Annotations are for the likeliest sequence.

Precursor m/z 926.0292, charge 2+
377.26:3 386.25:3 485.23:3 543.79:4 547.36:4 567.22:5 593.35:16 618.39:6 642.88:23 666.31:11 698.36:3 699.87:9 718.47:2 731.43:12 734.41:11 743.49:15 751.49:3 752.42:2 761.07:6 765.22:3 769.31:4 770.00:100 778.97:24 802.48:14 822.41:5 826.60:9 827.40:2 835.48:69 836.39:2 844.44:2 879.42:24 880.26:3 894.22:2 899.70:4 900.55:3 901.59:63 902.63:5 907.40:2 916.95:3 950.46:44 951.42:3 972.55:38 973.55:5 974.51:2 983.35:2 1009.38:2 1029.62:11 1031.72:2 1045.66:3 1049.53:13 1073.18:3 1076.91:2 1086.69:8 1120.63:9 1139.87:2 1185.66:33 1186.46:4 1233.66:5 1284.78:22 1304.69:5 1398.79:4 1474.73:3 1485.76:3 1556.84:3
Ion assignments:
| m/z | ion |
|---|---|
| 377.26 | b_1 |
| 547.36 | b_3 |
| 567.22 | y_5 |
| 618.39 | b_4 |
| 666.31 | y_6 |
| 731.43 | b_5 |
| 802.48 | b_6 |
| 822.41 | y_8 |
| 879.42 | y_9 |
| 880.26 | y_9 iso1 |
| 901.59 | b_7 |
| 902.63 | b_7 iso1 |
| 916.95 | parent-18^2 |
| 950.46 | y_10 |
| 951.42 | y_10 iso1 |
| 972.55 | b_8 |
| 973.55 | b_8 iso1 |
| 1029.62 | b_9 |
| 1049.53 | y_11 |
| 1086.69 | b_10 |
| 1120.63 | y_12 |
| 1185.66 | b_11 |
| 1186.46 | b_11 iso1 |
| 1233.66 | y_13 |
| 1284.78 | b_12 |
| 1304.69 | y_14 |
| 1398.79 | b_13 |
| 1474.73 | y_16 |
| 1485.76 | b_14 |
| 1556.84 | b_15 |
Peptide call: [TMT6plex]-FGLALAVAGGVVNSALY
Est. probability: 0.99
Lower-ranked matches: n/a
PTMs: a TMT 6/10/11-plex tag on the N-terminus
Molecular formula: C84[13C]4H140N19[15N]O23
Error: -3.6 ppm
Matched intensity: 51%
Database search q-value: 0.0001
Precursor neutral mass: 1850.044 Da
Termini: one end was not made by the enzyme
Residues the ladder does not order: G2-L3, L16-Y17

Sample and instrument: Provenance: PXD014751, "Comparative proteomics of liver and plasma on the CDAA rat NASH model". Sampled organism(s): Rattus norvegicus. Rats were fed a choline-deficient L-amino acid-defined (CDAA) diet with cholesterol to induce NASH or a choline-supplemented (CSAA) control diet, and liver and plasma were profiled by TMT proteomics at 12 weeks to find fibrosis-predictive plasma biomarkers. Healthy and diseased animals were distributed equally across TMT plexes, and the results were integrated with liver RNA-Seq and histology. Experimental condition: strain: Han Wistar (RjHan:WI); time: 12 weeks on diet; diet: CDAA and CSAA animals mixed in one TMT plex. The protein sample was treated with trypsin for digestion. Acquisition details: instrument Orbitrap Fusion Lumos, fragmentation CID. Low-resolution MS/MS; allow 0.5 m/z on fragment masses.